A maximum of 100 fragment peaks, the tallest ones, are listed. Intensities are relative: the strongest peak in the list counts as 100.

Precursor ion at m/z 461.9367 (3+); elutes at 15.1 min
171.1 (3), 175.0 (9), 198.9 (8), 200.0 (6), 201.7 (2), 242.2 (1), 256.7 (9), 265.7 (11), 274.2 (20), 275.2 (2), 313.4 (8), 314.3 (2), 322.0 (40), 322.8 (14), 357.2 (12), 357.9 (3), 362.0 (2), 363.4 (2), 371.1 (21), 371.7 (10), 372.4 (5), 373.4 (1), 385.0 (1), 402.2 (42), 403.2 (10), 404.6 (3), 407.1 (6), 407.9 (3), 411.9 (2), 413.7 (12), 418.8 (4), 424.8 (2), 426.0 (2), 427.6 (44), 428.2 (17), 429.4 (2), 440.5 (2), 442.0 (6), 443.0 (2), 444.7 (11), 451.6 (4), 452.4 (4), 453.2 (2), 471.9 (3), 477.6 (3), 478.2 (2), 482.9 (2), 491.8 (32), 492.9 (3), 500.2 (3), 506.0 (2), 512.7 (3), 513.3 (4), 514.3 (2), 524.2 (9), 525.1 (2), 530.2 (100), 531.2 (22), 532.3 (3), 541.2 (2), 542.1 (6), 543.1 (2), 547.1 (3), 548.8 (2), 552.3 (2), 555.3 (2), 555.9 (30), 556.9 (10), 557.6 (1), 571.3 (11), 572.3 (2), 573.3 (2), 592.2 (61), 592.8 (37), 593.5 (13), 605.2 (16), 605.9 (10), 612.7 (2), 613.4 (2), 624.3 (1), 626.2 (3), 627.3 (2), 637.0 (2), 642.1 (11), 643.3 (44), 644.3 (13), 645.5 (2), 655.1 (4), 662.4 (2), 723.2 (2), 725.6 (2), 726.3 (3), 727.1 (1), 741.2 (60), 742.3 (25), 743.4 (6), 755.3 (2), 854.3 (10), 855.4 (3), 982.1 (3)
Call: AKELEAVIQQVR (99%)
Calculated monoisotopic mass: 1382.7882 Da | Precursor error: +0.1 ppm | Bond coverage: 9 of 11 | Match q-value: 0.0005 | Observed mass: 1382.788 Da
Peak annotations:
- y1, 175.0
- y2, 274.2
- y3, 402.2
- y4, 530.2
- y4²⁺, 265.7
- y5, 643.3
- y7²⁺, 407.1
- y8²⁺, 471.9
- y10²⁺, 592.8
- b5, 571.3
- b6, 642.1
- b7, 741.2
- b7²⁺, 371.1
- b8, 854.3
- b8²⁺, 427.6
- b9²⁺, 491.8
- b10²⁺, 555.9
- b11²⁺, 605.2
- y5-NH3, 626.2
- b6²⁺ or y5²⁺, 322.0
- y3 13C, 403.2
- y4 13C, 531.2
- b5 13C, 572.3
- y5-NH3 13C, 627.3
- y5 13C, 644.3
- b8 13C, 855.4

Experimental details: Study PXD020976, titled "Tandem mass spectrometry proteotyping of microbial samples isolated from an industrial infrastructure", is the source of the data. enzyme=trypsin. Spectra were acquired on LTQ Orbitrap. Expect fragment mass errors of up to 0.5 m/z.